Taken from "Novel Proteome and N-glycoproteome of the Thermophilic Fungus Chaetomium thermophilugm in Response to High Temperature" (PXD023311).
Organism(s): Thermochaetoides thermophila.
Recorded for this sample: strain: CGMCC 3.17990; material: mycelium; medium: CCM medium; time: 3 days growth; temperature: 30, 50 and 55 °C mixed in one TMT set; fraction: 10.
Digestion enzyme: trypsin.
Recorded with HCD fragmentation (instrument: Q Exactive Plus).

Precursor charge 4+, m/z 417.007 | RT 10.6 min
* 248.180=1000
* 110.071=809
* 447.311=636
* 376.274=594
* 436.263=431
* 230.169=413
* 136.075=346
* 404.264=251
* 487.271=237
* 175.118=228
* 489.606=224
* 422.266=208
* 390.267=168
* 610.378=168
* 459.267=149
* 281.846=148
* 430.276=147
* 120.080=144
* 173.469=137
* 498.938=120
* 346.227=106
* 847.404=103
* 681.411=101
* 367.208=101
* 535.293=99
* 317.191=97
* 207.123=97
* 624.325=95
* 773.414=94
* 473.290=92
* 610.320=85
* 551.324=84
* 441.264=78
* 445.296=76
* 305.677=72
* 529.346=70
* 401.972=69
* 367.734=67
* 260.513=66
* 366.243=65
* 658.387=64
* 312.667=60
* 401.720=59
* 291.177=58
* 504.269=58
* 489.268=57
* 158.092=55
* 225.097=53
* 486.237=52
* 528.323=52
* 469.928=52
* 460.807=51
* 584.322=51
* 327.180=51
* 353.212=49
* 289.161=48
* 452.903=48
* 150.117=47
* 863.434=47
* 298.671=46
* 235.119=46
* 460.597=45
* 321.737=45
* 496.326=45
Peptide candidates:
- (+229.16)-K(+229.16)M(+15.99)HLAYAK(+229.16) - very strong
Modifications: a TMT 6/10/11-plex tag on the N-terminus, a TMT 6/10/11-plex tag on K1, oxidation on M2 and a TMT 6/10/11-plex tag on K8; Calculated mass: 1664.0052 Da; Intensity explained: 39%; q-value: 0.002; Taxon: Chaetomium thermophilum; Order not shown by the fragments: K1-M2
Annotation: 376.274: y1, 447.311: y2, 610.378: y3, 681.411: y4, 367.734: b2 2+, 436.263: b3 2+, 291.177: b3 3+, 528.323: b5 2+, 110.071: H immonium, 136.075: Y immonium, 230.169: whole tag